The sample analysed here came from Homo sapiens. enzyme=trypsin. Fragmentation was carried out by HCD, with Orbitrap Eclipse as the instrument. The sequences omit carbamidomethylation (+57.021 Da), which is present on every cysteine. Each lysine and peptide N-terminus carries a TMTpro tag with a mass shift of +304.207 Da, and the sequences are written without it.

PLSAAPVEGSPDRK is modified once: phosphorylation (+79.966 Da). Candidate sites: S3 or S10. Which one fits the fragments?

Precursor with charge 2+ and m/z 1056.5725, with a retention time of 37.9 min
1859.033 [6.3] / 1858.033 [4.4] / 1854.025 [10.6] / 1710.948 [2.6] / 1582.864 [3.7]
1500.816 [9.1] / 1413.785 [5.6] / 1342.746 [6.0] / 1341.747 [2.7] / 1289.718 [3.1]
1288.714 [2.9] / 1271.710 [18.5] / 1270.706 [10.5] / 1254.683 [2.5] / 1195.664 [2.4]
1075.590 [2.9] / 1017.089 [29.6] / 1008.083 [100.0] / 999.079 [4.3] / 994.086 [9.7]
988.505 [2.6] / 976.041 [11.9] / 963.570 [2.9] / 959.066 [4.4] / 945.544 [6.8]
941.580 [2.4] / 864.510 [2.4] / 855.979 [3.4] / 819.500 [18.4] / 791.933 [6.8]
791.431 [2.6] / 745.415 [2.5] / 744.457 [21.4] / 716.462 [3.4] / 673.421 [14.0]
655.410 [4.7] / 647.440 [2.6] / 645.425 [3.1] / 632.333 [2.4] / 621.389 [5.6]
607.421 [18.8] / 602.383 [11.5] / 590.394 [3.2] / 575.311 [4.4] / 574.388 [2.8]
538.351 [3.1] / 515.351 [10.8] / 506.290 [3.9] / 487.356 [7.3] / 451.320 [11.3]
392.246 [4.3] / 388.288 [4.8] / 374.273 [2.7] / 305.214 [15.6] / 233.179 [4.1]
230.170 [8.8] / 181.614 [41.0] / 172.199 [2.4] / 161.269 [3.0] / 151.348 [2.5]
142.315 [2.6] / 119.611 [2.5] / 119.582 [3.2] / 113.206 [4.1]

The modification resides on S10; written in full, PLSAAPVEGS[+79.9663]PDRK. The fragment evidence, b3 at 602.383, b4 at 673.421 and b5 at 744.457, agrees with S10 but not with S3.

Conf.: 0.99
Matched peaks: 744.457 = b5 | 607.421 = y2 | 819.500 = y4 | 305.214 = tag ion | 673.421 = b4 | 602.383 = b3 | 451.320 = y1 | 515.351 = b2 | 1270.706 = y9-H3PO4 | 487.356 = a2 | 945.544 = y6-H3PO4 | 655.410 = b4-H2O | 716.462 = a5 | 590.394 = y2-NH3 | 645.425 = a4 | 574.388 = a3 | 1341.747 = y10-H3PO4 | 374.273 = a1 | 1195.664 = b10-H3PO4